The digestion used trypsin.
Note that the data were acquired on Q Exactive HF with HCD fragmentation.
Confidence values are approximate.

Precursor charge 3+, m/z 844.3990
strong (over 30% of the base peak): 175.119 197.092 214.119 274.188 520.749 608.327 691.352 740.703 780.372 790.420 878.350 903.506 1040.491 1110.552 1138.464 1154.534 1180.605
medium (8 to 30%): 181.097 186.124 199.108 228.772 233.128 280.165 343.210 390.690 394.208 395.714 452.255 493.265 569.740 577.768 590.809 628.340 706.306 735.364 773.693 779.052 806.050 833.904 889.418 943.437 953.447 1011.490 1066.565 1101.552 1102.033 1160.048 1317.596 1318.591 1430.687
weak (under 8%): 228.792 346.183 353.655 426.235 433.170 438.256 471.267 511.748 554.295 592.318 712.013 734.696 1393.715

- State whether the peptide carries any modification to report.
  Yes. Modification list: phosphorylation on S19.

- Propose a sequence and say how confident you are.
  VNPTVQQHVIYNPYGDHQS[Phospho]VR
Conf.: high, 99%

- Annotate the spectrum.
  214.119 b2, 1040.491 y9-H3PO4, 274.188 y2, 1110.552 y19-H3PO4²⁺, 520.749 y9-H3PO4²⁺, 197.092 b2-NH3, 608.327 y5-H3PO4, 1138.464 y9, 780.372 y7-H3PO4, 175.119 y1, 691.352 internal-PTVQQH, 878.350 y7, 1154.534 y10-H3PO4, 569.740 y9²⁺, 186.124 a2, 706.306 y5, 394.208 b4-H2O, 1011.490 y17-H3PO4²⁺, 943.437 y8-H3PO4, 199.108 internal-PT, 577.768 y10-H3PO4²⁺, 1318.591 y11-H3PO4 iso1, 1430.687 y12-H3PO4, 390.690 y7-H3PO4²⁺, 181.097 internal-PT-H2O, 833.904 y14-H3PO4²⁺, 1317.596 y11-H3PO4, 343.210 y3-H3PO4, 493.265 b9-H2O²⁺, 1393.715 b12, 426.235 internal-PTVQ, 433.170 internal-PYGD, 554.295 internal-PTVQQ, 471.267 y4-H3PO4, 353.655 y5²⁺